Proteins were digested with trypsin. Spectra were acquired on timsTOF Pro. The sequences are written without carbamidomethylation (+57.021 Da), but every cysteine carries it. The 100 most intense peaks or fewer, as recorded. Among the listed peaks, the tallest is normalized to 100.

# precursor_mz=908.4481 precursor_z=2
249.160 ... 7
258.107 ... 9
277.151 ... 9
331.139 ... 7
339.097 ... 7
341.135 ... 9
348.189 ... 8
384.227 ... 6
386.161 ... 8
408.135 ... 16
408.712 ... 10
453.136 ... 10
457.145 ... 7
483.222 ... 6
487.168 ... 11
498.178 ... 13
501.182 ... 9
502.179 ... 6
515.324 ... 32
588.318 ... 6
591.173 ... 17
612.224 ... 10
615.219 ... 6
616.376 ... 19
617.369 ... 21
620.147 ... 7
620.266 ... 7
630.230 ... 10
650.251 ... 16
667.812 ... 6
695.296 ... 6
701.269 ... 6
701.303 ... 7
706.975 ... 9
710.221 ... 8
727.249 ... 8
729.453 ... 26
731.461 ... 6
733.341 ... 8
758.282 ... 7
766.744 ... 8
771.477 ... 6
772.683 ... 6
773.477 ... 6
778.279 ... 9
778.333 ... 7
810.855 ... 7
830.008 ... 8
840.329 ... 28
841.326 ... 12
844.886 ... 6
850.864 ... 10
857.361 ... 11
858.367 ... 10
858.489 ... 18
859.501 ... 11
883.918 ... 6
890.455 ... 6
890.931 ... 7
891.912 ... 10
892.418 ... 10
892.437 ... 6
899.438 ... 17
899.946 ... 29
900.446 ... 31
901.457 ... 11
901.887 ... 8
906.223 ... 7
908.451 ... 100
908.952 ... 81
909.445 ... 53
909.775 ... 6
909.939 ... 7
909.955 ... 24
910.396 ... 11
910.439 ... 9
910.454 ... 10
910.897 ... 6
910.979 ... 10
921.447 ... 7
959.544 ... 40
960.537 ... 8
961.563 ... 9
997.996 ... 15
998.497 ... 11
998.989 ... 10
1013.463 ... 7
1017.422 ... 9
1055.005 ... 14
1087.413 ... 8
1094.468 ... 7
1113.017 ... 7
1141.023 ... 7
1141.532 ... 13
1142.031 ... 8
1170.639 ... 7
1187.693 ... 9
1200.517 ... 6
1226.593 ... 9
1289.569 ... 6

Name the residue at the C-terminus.
Arginine, i.e. R.

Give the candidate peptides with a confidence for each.
  QEQEDNLTEITNLLR | 0.99

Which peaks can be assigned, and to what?
| m/z | ion |
|---|---|
| 258.107 | b2 |
| 386.161 | b3 |
| 498.178 | b4-NH3 |
| 515.324 | y4 |
| 612.224 | b5-H2O |
| 616.376 | y5 |
| 630.230 | b5 |
| 727.249 | b6-NH3 |
| 729.453 | y6 |
| 840.329 | b7-NH3 |
| 841.326 | b7-NH3 M+1 |
| 857.361 | b7 |
| 858.367 | b7 M+1 |
| 858.489 | y7 |
| 899.438 | p-H2O²⁺ |
| 899.946 | p-NH3²⁺ |
| 900.446 | p-NH3²⁺ M+1 |
| 908.451 | p²⁺ |
| 908.952 | p²⁺ M+1 |
| 959.544 | y8 |
| 1200.517 | b10 |

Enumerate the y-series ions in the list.
y4, y5, y6, y7 and y8.

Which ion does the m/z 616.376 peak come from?
The peak at m/z 616.376 is assigned to y5, which represents the last 5 residues (TNLLR), charge 1+.

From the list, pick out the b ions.
b2, b3, b5, b7 and b10.